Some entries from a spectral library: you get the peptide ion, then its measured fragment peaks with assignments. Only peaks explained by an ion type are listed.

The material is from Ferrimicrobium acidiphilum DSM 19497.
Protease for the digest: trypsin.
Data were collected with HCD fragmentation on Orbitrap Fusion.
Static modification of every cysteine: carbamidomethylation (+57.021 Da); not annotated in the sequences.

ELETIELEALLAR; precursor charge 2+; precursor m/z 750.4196
175.119 4 y(1)
213.088 5 internal-ET-H2O
215.139 22 a(2)
225.124 9 b(2)-H2O
231.098 4 internal-ET
243.134 15 b(2)
246.157 6 y(2)
344.183 5 a(3)
354.168 6 b(3)-H2O
359.242 8 y(3)
372.178 8 b(3)
455.215 21 b(4)-H2O
472.325 6 y(4)
473.225 7 b(4)
543.363 16 y(5)
568.300 9 b(5)-H2O
586.311 2 b(5)
672.407 28 y(6)
697.344 6 b(6)-H2O
715.349 2 b(6)
785.491 44 y(7)
896.522 7 y(8)-H2O
914.534 100 y(8)
1027.618 36 y(9)
1128.666 43 y(10)
1257.704 26 y(11)
Confidence: 0.99

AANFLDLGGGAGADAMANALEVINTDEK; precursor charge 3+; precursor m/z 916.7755
257.125 16 b(3)
376.197 11 a(4)
391.185 9 y(3)
404.193 16 b(4)
489.282 6 a(5)
492.232 16 y(4)
517.279 22 b(5)
606.275 44 y(5)
615.286 8 b(6)-NH3
632.307 24 b(6)
719.360 59 y(6)
728.365 21 b(7)-NH3
745.390 27 b(7)
802.405 17 b(8)
818.428 63 y(7)
859.429 7 b(9)
929.461 12 y(8)-H2O
947.469 100 y(8)
970.472 7 b(11)-NH3
987.482 17 b(11)
1002.477 8 y(21)++
1044.515 8 b(12)
1060.555 90 y(9)
1115.547 7 b(13)
1131.590 29 y(10)
1230.575 13 b(14)
1245.635 41 y(11)
1283.600 7 b(15)-H2O
1284.598 10 b(15)-NH3
1299.653 8 y(12)-NH3
1300.657 9 y(12)-NH3 iso1
1301.617 38 b(15)
1316.672 38 y(12)
1432.665 11 b(16)
1447.717 11 y(13)
1503.699 7 b(17)
1633.777 7 y(15)
1634.767 7 y(15) iso1
Confidence: 0.99

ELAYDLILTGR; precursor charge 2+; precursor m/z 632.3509
136.076 35 immonium Y
215.139 52 a(2)
225.123 9 b(2)-H2O
229.119 8 internal-DL
243.134 37 b(2)
279.096 10 internal-YD
296.160 15 b(3)-H2O
314.172 12 b(3)
333.189 26 y(3)
350.134 19 internal-AYD
446.274 65 y(4)
559.358 56 y(5)
574.253 24 b(5)-H2O
672.443 60 y(6)
787.470 100 y(7)
950.533 85 y(8)
1021.571 99 y(9)
Confidence: 0.99